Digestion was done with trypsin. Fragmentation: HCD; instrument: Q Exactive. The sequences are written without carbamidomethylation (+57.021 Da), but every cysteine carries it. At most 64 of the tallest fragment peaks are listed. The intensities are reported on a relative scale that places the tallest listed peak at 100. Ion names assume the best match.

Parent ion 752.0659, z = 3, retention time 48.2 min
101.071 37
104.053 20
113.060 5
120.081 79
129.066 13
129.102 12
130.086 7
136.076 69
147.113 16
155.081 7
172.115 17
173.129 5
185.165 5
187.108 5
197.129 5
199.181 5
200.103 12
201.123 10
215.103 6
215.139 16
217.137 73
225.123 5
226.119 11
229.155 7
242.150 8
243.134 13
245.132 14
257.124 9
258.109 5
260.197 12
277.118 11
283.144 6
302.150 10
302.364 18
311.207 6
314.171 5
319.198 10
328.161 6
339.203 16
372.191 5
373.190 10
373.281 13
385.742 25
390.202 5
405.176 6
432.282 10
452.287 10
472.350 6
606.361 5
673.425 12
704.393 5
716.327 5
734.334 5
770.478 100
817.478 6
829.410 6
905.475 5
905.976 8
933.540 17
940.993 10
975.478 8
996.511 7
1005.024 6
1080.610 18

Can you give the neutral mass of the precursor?
2253.176 Da, found by subtracting 1.00728 from the m/z and multiplying the difference by 3.

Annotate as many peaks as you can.
101.07	Q immonium
120.08	F immonium
129.07	int. AG
129.10	y1-H2O
130.09	y1-NH3
136.08	Y immonium
147.11	y1
155.08	int. PG
200.10	int. AQ
201.12	y2-NH3
215.14	a2
225.12	b2-H2O
226.12	int. PGA
242.15	int. IAG
243.13	b2
257.12	int. GAQ
258.11	int. EQ
277.12	int. FE
319.20	y3
328.16	int. AGAQ
339.20	int. PGAI
372.19	b3-H2O
385.74	y8++
390.20	b3
405.18	int. FEQ
432.28	y4
452.29	int. PGAII
673.43	y7
716.33	b6-H2O
734.33	b6
770.48	y8
829.41	b7-H2O
933.54	y9
975.48	b9
1080.61	y10

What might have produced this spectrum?
#1 ELFEQSIAGAQFYPGAIITAK, confident, 99%

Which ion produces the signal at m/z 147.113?
What appears at m/z 147.113 is y1, namely the last residue (K), charge 1+.

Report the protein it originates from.
30S ribosomal protein S1 (rpsA, A0A0C9PEH3), residues 7 to 27 (not unique: other genes encoding it, 1).

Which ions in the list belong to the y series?
y1, y3, y4, y7, y8, y9 and y10.

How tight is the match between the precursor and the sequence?
Expected m/z 752.0633; deviation +3.4 ppm.